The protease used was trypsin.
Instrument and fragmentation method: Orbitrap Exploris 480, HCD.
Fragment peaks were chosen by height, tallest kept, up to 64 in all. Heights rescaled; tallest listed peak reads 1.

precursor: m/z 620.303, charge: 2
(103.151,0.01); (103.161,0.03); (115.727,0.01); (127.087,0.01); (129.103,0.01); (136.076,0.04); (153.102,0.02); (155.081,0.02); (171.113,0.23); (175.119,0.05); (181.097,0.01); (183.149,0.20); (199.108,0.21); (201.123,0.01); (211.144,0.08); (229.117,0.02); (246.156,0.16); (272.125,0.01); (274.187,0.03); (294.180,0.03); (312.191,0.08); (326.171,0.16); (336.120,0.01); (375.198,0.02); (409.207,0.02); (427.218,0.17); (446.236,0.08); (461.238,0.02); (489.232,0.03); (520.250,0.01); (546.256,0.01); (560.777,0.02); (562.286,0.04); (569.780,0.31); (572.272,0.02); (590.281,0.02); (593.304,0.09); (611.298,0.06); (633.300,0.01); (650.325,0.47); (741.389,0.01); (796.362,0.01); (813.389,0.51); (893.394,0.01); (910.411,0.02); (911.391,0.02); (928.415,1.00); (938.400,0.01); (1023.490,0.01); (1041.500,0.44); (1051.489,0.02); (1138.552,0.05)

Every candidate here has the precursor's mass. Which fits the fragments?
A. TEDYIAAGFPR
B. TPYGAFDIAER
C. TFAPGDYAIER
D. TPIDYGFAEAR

D, namely TPIDYGFAEAR. Matched b and y ions: 3 for A, 6 for B, 4 for C and 15 for D.

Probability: 99%
Peaks accounted for: imm Y 136.076 | a2 171.113 | y1 175.119 | b2-H2O 181.097 | int PI-CO 183.149 | b2 199.108 | int ID-CO 201.123 | int PI 211.144 | int ID 229.117 | y2 246.156 | int AEA 272.125 | b3-H2O 294.180 | b3 312.191 | int PID 326.171 | int DYG 336.120 | y3 375.198 | b4-H2O 409.207 | b4 427.218 | y4 446.236 | int PIDY 489.232 | int PIDYG 546.256 | y10-H2O^2 560.777 | a5 562.286 | y10^2 569.780 | b5-H2O 572.272 | b5 590.281 | y5 593.304 | prec-H2O^2 611.298 | y6-NH3 633.300 | y6 650.325 | y7-NH3 796.362 | y7 813.389 | y8-H2O 910.411 | y8-NH3 911.391 | y8 928.415 | y9-H2O 1023.490 | y9 1041.500 | y10 1138.552